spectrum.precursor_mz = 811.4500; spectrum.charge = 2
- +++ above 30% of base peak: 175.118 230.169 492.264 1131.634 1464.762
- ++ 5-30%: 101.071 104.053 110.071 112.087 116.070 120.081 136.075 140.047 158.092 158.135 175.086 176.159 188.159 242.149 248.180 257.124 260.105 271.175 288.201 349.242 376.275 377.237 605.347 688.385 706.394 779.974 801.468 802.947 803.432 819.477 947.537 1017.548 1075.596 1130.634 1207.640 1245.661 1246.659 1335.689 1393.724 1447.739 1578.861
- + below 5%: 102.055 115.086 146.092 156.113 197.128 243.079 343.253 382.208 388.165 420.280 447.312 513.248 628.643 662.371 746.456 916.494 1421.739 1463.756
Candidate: (tmt)-FDITLQQMQLR (prob. 99%)
Monoisotopic mass: 1620.8861 Da
Bonds covered: 9 of 10
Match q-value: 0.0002
Protein: BBSome complex member BBS5 (NEMVEDRAFT_v1g164107, A7RY88)
Location: 13-23
Residues whose order the peaks leave open: M8-Q9
Peak identities: 175.118 is y1, 288.201 is y2, 916.494 is y7, 1017.548 is y8, 1130.634 is y9, 1245.661 is y10, 377.237 is b1, 492.264 is b2, 605.347 is b3, 706.394 is b4, 819.477 is b5, 947.537 is b6, 1075.596 is b7, 158.092 is y1-17, 271.175 is y2-17, 688.385 is b4-18, 801.468 is b5-18, 349.242 is a1, 388.165 is QQM internal, 101.071 is imm. Q, 104.053 is imm. M, 112.087 is imm. R-17, 120.081 is imm. F, 230.169 is cleaved tag

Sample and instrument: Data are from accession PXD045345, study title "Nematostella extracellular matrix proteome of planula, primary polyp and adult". Sample organism: Nematostella vectensis. Experimental condition: material: decellularized mesoglea (extracellular matrix). Enzyme: trypsin. Source instrument: Q Exactive.